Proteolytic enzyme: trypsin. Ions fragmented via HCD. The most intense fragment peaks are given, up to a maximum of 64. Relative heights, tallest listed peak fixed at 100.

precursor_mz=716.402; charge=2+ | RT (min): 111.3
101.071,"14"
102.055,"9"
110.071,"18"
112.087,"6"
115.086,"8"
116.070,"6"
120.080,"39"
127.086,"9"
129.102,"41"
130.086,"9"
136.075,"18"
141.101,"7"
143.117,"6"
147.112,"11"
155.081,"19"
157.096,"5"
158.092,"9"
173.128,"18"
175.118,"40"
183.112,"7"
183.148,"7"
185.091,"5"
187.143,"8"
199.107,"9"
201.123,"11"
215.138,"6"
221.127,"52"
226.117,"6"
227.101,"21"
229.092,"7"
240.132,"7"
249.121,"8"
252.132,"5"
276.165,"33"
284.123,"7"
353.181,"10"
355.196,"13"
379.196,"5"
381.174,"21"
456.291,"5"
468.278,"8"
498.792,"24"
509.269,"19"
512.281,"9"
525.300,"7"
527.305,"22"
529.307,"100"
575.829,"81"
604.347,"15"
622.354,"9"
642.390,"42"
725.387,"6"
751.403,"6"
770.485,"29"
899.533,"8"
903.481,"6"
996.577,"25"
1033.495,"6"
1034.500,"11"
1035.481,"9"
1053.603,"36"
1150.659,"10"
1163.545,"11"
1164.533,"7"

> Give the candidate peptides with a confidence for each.
(pyro)-QGLPGPEKLPGSLR
Estimated probability: 0.99

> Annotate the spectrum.
y(5): 529.31
y(11)++: 575.83
y(6): 642.39
y(1): 175.12
y(10): 1053.60
y(7): 770.49
y(9): 996.58
y(9)++: 498.79
y(10)++: 527.31
int(PE): 227.10
int(PGPE): 381.17
int(PGPEK): 509.27
int(PG): 155.08
int(SL-CO): 173.13
immonium Q: 101.07
int(PEK): 355.20
int(SL): 201.12
y(11): 1150.66
int(PGPEKL): 622.35
immonium E: 102.06
y(5)-NH3: 512.28
int(PE-CO): 199.11
int(PG-CO): 127.09
y(1)-NH3: 158.09
y(8): 899.53
int(PEKL): 468.28
int(SL-H2O): 183.11
int(GPE): 284.12
b(9): 903.48
immonium R-NH3: 112.09
b(4): 379.20
int(PGP): 252.13

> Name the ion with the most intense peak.
m/z 529.307, ion y(5), the last 5 residues (PGSLR), charge 1+.